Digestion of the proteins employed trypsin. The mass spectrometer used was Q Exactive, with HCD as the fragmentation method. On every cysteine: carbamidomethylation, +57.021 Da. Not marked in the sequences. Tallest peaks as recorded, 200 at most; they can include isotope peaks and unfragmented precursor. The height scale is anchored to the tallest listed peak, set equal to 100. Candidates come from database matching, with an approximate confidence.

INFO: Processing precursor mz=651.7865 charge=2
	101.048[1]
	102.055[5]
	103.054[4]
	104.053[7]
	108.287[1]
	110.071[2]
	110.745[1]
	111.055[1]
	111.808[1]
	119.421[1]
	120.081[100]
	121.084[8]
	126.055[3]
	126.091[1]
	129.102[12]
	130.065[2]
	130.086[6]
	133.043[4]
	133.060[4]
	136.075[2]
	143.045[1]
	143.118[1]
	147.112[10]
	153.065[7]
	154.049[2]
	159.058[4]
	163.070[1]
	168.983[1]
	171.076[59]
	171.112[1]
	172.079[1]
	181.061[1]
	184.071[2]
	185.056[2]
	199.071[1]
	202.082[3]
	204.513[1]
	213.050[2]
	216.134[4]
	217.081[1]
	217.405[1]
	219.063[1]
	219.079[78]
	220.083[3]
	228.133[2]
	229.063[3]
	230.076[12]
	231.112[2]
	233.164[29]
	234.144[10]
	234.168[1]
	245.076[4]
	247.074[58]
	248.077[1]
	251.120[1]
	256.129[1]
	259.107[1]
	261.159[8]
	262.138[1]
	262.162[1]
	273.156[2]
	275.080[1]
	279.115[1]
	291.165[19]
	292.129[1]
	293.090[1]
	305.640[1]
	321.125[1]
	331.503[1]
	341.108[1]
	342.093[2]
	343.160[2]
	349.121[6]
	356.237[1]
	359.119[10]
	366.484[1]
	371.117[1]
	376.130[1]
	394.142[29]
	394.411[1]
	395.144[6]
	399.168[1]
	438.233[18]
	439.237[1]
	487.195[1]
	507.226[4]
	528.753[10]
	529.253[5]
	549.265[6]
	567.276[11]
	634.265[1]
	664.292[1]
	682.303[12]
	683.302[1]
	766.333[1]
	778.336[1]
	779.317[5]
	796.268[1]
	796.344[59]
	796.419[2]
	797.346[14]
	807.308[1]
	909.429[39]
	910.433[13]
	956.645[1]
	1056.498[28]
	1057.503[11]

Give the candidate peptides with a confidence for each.
DMFINDEFGSK
How sure: 0.99

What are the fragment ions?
{"147.112": "y1 +K", "234.144": "y2 +S", "291.165": "y3 +G", "438.233": "y4 +F", "567.276": "y5 +E", "682.303": "y6 +D", "796.344": "y7 +N", "909.429": "y8 +I", "1056.498": "y9 +F", "528.753": "y9 2+", "247.074": "b2 +DM", "394.142": "b3 +F", "507.226": "b4 +I", "129.102": "y1-H2O", "130.086": "y1-NH3", "216.134": "y2-H2O", "273.156": "y3-H2O", "549.265": "y5-H2O", "664.292": "y6-H2O", "778.336": "y7-H2O", "779.317": "y7-NH3", "229.063": "b2-H2O", "376.130": "b3-H2O", "219.079": "a2", "202.082": "int ND-CO", "217.081": "int DE-CO", "228.133": "int IN", "230.076": "int ND", "233.164": "int FI-CO", "245.076": "int DE", "251.120": "int MF-CO", "261.159": "int FI", "279.115": "int MF", "292.129": "int FGS", "341.108": "int NDE-H2O", "343.160": "int IND", "359.119": "int NDE", "102.055": "immonium E", "104.053": "immonium M", "120.081": "immonium F", "121.084": "immonium F M+1", "220.083": "a2 M+1", "234.168": "int FI-CO M+1", "248.077": "b2 M+1", "262.162": "int FI M+1", "395.144": "b3 M+1", "439.237": "y4 M+1", "529.253": "y9 2+ M+1", "683.302": "y6 M+1", "797.346": "y7 M+1", "910.433": "y8 M+1", "1057.503": "y9 M+1"}

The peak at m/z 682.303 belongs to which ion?
The peak at m/z 682.303 is assigned to y6, which represents the last 6 residues (DEFGSK), charge 1+.

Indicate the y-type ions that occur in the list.
y1, y2, y3, y4, y5, y6, y7, y8 and y9.

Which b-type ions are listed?
b2, b3 and b4.

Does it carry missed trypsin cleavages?
There are none.